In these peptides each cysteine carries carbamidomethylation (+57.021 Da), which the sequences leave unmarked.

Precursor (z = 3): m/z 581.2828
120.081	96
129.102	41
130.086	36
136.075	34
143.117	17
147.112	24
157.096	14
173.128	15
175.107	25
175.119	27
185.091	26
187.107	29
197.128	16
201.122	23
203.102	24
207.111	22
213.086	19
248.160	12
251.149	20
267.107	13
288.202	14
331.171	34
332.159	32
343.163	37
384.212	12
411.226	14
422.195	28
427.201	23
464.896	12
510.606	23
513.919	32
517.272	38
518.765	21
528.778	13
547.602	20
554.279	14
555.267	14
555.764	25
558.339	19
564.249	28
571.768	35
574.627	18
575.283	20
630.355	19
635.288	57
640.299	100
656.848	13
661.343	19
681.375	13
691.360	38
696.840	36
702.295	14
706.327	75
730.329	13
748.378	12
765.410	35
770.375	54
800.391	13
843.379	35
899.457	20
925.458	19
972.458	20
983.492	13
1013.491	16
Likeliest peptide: TTFLHEAVHAAQTCR - high, 99%
Mods: only the fixed ones; Calculated mass: 1740.8366 Da; Explained intensity: 52%; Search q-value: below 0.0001; Stretches of unproven order: Q12-C14
Interpreted peaks:
640.299,y11++
120.081,imm(F)
706.327,y6
635.288,y5
770.375,y13++
696.840,y12++
571.768,y10++
843.379,y7
332.159,b3-H2O
513.919,y13+++
564.249,y4
422.195,y7++
175.119,y1
185.091,b2-H2O
175.107,a2
203.102,b2
518.765,b9++
899.457,b8
251.149,internal LH
575.283,precursor-H2O+++
547.602,y14+++
1013.491,y9
554.279,b10++
800.391,b7
267.107,internal HE
464.896,y12+++

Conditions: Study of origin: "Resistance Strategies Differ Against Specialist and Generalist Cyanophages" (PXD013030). Sample conditions: organism: Synechococcus; treatment: cyanophage infection. Protein cleavage by trypsin. Instrument: Q Exactive; fragmentation: HCD.